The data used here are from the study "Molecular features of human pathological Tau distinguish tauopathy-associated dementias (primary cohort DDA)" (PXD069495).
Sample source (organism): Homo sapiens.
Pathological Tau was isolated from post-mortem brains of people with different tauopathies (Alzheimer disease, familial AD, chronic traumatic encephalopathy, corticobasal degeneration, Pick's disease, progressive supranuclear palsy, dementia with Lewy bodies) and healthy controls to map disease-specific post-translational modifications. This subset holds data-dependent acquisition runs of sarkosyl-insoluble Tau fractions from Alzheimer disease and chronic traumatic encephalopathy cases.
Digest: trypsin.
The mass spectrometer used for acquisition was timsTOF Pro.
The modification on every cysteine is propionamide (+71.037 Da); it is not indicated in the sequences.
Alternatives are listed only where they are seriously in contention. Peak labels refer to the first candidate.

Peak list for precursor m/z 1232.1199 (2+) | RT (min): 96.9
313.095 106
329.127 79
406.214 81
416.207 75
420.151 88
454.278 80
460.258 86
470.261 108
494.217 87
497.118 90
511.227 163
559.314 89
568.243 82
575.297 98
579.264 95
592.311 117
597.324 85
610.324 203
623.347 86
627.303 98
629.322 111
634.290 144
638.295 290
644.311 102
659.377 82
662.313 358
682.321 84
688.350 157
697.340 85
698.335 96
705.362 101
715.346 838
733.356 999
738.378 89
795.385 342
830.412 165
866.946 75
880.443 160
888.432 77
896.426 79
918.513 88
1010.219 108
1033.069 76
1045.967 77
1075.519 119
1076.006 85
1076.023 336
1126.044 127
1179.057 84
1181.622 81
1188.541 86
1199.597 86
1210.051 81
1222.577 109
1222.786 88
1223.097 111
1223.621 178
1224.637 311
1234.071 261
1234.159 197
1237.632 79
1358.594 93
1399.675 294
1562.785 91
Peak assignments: 623.347: y5 | 738.378: y6 | 795.385: y7 | 896.426: y8 | 1237.632: y11 | 1075.519: y20++ | 575.297: b5 | 662.313: b6 | 733.356: b7 | 830.412: b8 | 610.324: y11-H2O++ | 644.311: b6-H2O | 715.346: b7-H2O | 705.362: a7 | 1223.097: parent-H2O++ | 1223.621: parent-NH3++
First choice: TLVCSSAPGPLELDLTGDLESFK (90%)
Modifications: only the fixed ones
Intensity explained: 41%
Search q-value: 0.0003
From protein: Rho GDP-dissociation inhibitor 1 (ARHGDIA, P52565)
Neutral mass: 2462.225 Da
Specificity: one end was not made by the enzyme
Order not fixed by the main ion series: T1-V3, C4-S5, G9-E12, L13-L15, L19-K23